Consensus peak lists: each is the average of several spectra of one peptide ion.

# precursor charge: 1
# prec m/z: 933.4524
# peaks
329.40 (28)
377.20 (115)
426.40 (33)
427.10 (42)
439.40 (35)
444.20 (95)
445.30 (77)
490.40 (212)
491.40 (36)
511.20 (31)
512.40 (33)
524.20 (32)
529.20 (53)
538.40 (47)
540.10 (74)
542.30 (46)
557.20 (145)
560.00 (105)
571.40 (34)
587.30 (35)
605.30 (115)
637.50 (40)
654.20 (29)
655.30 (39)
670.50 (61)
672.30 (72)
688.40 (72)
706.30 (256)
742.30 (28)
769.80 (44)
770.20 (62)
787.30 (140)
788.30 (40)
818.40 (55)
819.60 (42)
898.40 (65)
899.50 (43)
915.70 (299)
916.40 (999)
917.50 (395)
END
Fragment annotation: parent-NH3 (916.40) | y6 (706.30) | b5 (557.20) | b7 (787.30) | y5 (605.30) | y3 (377.20) | b4 (444.20) | b7 M+1 (788.30)
Candidate sequences:
1. NITDIDDK (confidence 99%)
Mods: none | Taxon: Escherichia coli

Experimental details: Sample origin: Escherichia coli. The experiment used CID for fragmentation. Fragment masses are of low resolution, good to about 0.5 m/z.